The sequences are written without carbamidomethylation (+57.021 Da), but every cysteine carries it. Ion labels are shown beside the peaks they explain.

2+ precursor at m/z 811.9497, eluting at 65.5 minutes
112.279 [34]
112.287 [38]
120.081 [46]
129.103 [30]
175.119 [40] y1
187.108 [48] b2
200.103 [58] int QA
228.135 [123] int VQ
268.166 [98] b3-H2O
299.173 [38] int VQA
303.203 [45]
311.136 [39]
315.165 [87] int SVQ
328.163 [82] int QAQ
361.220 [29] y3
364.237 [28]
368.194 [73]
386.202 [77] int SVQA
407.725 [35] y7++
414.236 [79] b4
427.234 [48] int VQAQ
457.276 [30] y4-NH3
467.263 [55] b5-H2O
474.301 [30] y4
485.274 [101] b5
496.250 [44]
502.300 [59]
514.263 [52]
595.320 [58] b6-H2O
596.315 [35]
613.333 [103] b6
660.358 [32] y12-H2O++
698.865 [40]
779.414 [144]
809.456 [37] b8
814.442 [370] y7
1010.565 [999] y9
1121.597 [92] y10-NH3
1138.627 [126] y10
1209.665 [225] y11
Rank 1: VSVQAQPVPQDIVSR - 99%
Mods: none | Elemental formula: C70H119N21O23 | Error: +3.7 ppm | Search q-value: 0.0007 | Protein match: Unc-44 (WBGene00095954, A0A2A6CAS0) | Position in protein: 1146-1160 | Precursor neutral mass: 1621.885 Da | Residues whose order the peaks leave open: V1-S2, V3-Q4, P7-V8, P9-D11, V13-S14

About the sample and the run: Organisms in this study: Caenorhabditis briggsae and Pristionchus pacificus. Proteins were proteolysed with trypsin. Instrument: Q Exactive Plus, HCD.